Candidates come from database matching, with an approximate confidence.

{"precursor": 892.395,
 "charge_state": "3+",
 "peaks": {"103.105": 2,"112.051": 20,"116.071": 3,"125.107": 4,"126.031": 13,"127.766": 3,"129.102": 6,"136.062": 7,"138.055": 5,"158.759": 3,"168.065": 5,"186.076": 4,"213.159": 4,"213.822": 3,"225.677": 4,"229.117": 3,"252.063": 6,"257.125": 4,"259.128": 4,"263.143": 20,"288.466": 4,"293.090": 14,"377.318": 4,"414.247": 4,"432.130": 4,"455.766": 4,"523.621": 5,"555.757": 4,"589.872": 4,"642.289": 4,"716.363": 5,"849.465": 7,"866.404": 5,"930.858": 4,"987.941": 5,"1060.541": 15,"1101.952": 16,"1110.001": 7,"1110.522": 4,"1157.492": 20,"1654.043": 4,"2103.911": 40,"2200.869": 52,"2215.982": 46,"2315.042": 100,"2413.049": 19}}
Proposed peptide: RKENFERPLMES[Phospho]DDEDEIVIM, probability 60%
Measured neutral mass: 2674.163 Da
Fragment matches: 213.159 (IV internal); 263.143 (y2); 414.247 (b3); 1157.492 (b18^2); 2200.869 (b17); 2215.982 (b18-H3PO4); 2315.042 (b19-H3PO4); 2413.049 (b19)

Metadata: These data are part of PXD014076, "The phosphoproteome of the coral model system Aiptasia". Sampled organism(s): Exaiptasia diaphana. Recorded for this sample: material: whole anemones; extract: TiO2 phosphopeptide enrichment after high pH fractionation. Digestion of the proteins employed trypsin. Charge deconvolution was applied to those fragments whose charge was readable.